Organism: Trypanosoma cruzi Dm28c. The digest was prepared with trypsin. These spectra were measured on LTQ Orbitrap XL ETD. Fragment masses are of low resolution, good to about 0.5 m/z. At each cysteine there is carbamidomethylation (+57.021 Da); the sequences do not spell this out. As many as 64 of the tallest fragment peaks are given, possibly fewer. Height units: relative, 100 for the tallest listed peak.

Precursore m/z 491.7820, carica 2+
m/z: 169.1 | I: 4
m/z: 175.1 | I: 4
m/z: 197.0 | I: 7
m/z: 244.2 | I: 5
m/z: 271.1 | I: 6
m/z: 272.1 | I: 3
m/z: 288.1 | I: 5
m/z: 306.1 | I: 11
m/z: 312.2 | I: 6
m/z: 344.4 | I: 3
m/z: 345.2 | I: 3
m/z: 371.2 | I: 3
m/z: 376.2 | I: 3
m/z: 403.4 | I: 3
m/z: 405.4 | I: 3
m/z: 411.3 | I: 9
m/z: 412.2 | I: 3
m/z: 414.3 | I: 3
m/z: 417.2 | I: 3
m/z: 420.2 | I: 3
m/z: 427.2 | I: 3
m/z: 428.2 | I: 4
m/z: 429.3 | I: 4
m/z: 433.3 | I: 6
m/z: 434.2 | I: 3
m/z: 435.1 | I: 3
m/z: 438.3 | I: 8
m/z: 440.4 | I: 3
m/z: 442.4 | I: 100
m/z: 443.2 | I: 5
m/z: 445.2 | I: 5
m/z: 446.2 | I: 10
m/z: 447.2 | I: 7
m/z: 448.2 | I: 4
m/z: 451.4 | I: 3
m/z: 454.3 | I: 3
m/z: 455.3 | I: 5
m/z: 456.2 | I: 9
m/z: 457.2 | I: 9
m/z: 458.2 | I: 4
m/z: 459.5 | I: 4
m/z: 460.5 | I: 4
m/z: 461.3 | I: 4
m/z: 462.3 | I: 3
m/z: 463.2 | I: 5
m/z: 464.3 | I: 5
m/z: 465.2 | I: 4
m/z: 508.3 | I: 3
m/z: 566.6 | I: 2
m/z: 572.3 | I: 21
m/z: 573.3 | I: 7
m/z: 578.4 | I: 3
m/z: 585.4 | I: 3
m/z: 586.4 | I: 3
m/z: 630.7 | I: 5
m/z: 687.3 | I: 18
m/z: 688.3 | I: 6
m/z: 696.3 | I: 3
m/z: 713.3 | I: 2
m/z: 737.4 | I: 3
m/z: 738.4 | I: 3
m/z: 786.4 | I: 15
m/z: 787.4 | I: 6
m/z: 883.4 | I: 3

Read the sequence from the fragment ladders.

Precursor at m/z 491.7820 and 2+, hence neutral mass 981.549 Da.

From the C-terminus, the y series, with water plus one proton (19.018) as its origin:
y? 376.2: +357.2 = an unresolved gap
y? 572.3: +196.1 = possibly P + V (order not shown)
y? 687.3: +115.0 = D
y? 786.4: +99.1 = V
y? 883.4: +97.0 = P
From the last y ion up to MH+: 99.2 = V

Take a proton (1.007) as the start and read the b series from the N-terminus:
b? 411.3: +410.3 = an unresolved gap
b? 508.3: +97.0 = P

Between the cleavages of b 508.3 and y 376.2, by the precursor mass: 99.1 = V

From these steps alone: VPVDPV{357.2}.

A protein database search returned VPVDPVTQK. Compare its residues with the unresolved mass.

The gap of 357.2 is TQK, calculated 357.201.
Total: 981.549 Da calculated, 981.549 Da from the precursor.

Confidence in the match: almost certain, 99%
Peak labels: {"y8++": 442.4, "y5": 572.3, "y6": 687.3, "y7": 786.4, "b4": 411.3, "y4-H2O": 457.2, "y5 isotope": 573.3, "y6 isotope": 688.3, "y7 isotope": 787.4, "a2": 169.1, "y8": 883.4, "b4 isotope": 412.2, "y3": 376.2, "b5": 508.3}